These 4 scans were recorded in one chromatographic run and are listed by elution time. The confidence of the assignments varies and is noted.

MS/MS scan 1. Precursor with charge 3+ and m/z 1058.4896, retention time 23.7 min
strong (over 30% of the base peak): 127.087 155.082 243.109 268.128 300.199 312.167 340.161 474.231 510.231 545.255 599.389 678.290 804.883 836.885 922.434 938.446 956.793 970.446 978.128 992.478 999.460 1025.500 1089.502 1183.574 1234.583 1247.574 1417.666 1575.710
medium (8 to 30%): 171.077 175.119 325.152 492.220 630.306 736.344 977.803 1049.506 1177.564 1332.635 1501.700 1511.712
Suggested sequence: GGAGPP[Oxidation]GPEGGKGAAGPP[Oxidation]GP[Oxidation]P[Oxidation]GAAGTP[Oxidation]GLQGM[Oxidation]P[Oxidation]GER
Assignment confidence: outside chance, 35%
Marked peaks: 1089.50 is y10 | 836.89 is y17 2+ | 970.45 is y20 2+ | 474.23 is y4 | 1025.50 is y10-CH4SO | 127.09 is internal-GP-CO | 545.26 is y10 2+ | 155.08 is internal-GP | 243.11 is b4 | 804.88 is y17-CH4SO 2+ | 1234.58 is b16 | 340.16 is b5 | 938.45 is y20-CH4SO 2+ | 268.13 is internal-GPP[Oxidation] | 1247.57 is y12 | 678.29 is y6 | 312.17 is a5 | 510.23 is b7 | 1183.57 is y12-CH4SO | 1417.67 is y31 2+ | 1177.56 is b15 | 492.22 is b7-H2O | 175.12 is y1 | 1501.70 is b19 | 1332.64 is y29 2+ | 171.08 is internal-P[Oxidation]G | 325.15 is internal-GPP[Oxidation]G

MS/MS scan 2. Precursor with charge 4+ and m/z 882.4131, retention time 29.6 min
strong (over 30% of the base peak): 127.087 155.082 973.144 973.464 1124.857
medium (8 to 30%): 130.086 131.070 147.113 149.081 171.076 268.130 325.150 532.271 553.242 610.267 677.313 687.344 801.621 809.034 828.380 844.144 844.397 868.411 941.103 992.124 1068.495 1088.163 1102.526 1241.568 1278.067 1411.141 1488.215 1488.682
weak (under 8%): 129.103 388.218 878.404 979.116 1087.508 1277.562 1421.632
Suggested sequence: GPP[Oxidation]GPMGPPGLAGPPGESGREGAP[Oxidation]GAEGSP[Oxidation]GRDGSP[Oxidation]GAK
Assignment confidence: outside chance, 35%
Marked peaks: 127.09 is a2 | 155.08 is b2 | 973.46 is y10 | 1124.86 is y37 3+ | 973.14 is y32 3+ | 1068.50 is b24-NH3 2+ | 610.27 is b7 | 1241.57 is y27 2+ | 553.24 is b6 | 992.12 is y33 3+ | 532.27 is y6 | 171.08 is internal-P[Oxidation]G | 147.11 is y1 | 809.03 is y26 3+ | 325.15 is b4 | 1278.07 is b29 2+ isotope | 268.13 is b3 | 130.09 is y1-NH3 | 1102.53 is b13 | 1087.51 is y23 2+ | 388.22 is y4 | 129.10 is y1-H2O | 1277.56 is b29 2+

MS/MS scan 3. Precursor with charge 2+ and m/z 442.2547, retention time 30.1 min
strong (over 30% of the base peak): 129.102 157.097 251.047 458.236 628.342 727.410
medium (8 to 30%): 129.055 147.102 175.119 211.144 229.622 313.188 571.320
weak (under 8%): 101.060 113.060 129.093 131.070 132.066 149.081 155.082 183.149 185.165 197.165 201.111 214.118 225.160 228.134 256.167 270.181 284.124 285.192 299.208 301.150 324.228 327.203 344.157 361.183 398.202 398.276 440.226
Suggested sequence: GVVGLPGQ[Deamidated]R
Assignment confidence: probable, 95%
Marked peaks: 458.24 is y4 | 129.10 is a2 | 628.34 is y6 | 727.41 is y7 | 157.10 is b2 | 175.12 is y1 | 229.62 is y4 2+ | 211.14 is internal-LP | 313.19 is b4 | 571.32 is y5 | 284.12 is internal-PGQ[Deamidated] | 361.18 is y3 | 285.19 is a4 | 155.08 is internal-PG | 256.17 is b3 | 270.18 is internal-VGL | 183.15 is internal-LP-CO | 344.16 is y3-NH3 | 440.23 is y4-H2O

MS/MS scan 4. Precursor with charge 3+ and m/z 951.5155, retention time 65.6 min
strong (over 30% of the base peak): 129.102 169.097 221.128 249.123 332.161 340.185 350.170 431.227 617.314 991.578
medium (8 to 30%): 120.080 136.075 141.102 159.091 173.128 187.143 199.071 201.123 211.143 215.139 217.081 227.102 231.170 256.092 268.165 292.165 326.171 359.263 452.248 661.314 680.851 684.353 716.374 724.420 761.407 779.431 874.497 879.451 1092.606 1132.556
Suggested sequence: TFTVTEKPEVIDASELTPAVTTYKLV
Assignment confidence: probable, 90%
Marked peaks: 221.13 is a2 | 249.12 is b2 | 991.58 is y9 | 169.10 is internal-PA | 332.16 is b3-H2O | 431.23 is b4-H2O | 350.17 is b3 | 120.08 is immonium F | 268.17 is internal-PAV | 326.17 is internal-PEV | 136.08 is immonium Y | 292.17 is internal-YK | 724.42 is y6 | 680.85 is b12 2+ | 215.14 is internal-LT | 201.12 is internal-TV | 661.31 is b6-H2O | 716.37 is b13 2+ | 141.10 is internal-PA-CO | 359.26 is y3 | 187.14 is internal-LT-CO | 231.17 is y2 | 199.07 is internal-SE-H2O | 173.13 is internal-TV-CO | 217.08 is internal-SE | 227.10 is internal-PE

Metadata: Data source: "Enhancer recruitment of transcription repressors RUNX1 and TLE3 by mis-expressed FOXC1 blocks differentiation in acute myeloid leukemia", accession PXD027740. organism=Homo sapiens. The sample: clinical group: acute myeloid leukemia; treatment: IgG isotype control pull-down; extract: RIME immunoprecipitate. Cleaved with trypsin. Instrument used: Q Exactive. Fragmentation used: HCD.